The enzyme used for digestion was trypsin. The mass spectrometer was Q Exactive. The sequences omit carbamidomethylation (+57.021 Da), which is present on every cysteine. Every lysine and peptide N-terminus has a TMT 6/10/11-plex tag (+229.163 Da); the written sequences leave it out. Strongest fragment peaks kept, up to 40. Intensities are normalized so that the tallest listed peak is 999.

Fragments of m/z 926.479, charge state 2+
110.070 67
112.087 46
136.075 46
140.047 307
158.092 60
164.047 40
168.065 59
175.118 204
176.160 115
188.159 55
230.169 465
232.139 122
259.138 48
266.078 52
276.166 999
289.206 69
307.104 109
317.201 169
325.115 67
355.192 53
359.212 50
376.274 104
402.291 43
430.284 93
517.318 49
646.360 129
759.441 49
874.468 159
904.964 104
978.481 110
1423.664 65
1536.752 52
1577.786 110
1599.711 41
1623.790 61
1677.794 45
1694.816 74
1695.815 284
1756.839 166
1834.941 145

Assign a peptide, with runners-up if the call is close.
1. SLSELDTTNTAVDTR [99%]

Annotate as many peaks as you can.
- 175.118: y1
- 276.166: y2
- 978.481: y9
- 317.201: b1
- 430.284: b2
- 517.318: b3
- 646.360: b4
- 759.441: b5
- 874.468: b6
- 158.092: y1-NH3
- 259.138: y2-NH3
- 289.206: a1
- 402.291: a2
- 112.087: imm R-NH3
- 230.169: intact tag

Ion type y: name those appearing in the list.
y1, y2 and y9.

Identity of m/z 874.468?
m/z 874.468, ion b6, the first 6 residues (SLSELD), charge 1+.

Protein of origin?
RAVE complex protein Rav1 C-terminal domain-containing protein (NEMVEDRAFT_v1g205527, A7S1Y0), residues 1331 to 1345.

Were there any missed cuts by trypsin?
No site was missed.